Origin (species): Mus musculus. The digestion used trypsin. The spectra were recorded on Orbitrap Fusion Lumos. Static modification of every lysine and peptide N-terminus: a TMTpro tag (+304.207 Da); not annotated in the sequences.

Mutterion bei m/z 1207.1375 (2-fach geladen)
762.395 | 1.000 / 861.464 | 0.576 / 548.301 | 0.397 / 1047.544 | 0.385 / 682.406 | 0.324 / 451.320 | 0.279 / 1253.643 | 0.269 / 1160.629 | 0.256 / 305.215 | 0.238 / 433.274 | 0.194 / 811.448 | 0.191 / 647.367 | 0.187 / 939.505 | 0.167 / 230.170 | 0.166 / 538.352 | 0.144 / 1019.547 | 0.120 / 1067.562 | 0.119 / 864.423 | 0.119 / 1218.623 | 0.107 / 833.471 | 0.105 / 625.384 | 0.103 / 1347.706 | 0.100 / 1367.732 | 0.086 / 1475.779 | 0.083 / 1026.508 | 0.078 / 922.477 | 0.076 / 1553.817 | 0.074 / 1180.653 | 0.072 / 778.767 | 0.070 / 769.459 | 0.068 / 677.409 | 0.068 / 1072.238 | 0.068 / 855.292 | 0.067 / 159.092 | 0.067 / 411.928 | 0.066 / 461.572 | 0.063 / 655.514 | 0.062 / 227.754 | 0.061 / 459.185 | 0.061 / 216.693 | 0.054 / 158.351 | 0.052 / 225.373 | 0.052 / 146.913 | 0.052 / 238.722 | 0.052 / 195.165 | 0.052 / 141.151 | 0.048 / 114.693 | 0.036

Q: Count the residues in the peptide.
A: Residues: 15.

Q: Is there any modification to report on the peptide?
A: No modifications to list.

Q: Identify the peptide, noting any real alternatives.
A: QDVDVWLWQQEGSSK
Confidence: 99%

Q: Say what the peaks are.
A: 451.320 (y1), 538.352 (y2), 625.384 (y3), 682.406 (y4), 811.448 (y5), 939.505 (y6), 1067.562 (y7), 1253.643 (y8), 433.274 (b1), 548.301 (b2), 647.367 (b3), 762.395 (b4), 861.464 (b5), 1047.544 (b6), 1160.629 (b7), 922.477 (y6-17), 833.471 (a5), 1019.547 (a6), 159.092 (immonium W), 305.215 (intact tag)

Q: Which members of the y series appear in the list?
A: y1, y2, y3, y4, y5, y6, y7 and y8.

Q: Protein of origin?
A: 3-hydroxyanthranilate 3,4-dioxygenase (Haao, Q78JT3), residues 224 to 238.